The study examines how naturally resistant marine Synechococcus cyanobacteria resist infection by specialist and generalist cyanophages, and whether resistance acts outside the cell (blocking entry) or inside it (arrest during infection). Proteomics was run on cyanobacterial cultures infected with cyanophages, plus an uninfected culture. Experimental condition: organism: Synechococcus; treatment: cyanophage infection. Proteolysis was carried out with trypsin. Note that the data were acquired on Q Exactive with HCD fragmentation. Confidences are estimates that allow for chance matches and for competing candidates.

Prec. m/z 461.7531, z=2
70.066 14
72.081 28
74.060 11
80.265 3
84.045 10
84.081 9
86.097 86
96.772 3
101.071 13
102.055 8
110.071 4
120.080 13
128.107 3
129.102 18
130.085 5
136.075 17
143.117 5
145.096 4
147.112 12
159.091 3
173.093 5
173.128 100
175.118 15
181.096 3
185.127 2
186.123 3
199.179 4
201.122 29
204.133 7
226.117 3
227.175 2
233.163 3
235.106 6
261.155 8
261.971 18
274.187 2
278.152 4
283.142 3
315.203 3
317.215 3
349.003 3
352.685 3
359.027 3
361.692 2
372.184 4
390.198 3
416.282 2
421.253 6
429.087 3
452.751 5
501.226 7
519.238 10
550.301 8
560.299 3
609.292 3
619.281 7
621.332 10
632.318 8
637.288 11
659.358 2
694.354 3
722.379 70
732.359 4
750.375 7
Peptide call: TVTAEFVR [0.99]
PTMs: none
Formula: C41H67N11O13
Precursor error: -0.4 ppm
Explained intensity: 45%
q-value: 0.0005
Observed mass: 921.492 Da
Peak labels: 72.08 V immonium; 74.06 a1; 84.05 E-18 immonium; 102.06 E immonium; 120.08 F immonium; 173.13 a2; 175.12 y1; 201.12 b2; 274.19 y2; 352.69 y6-18(2+); 361.69 y6(2+); 421.25 y3; 621.33 y5; 722.38 y6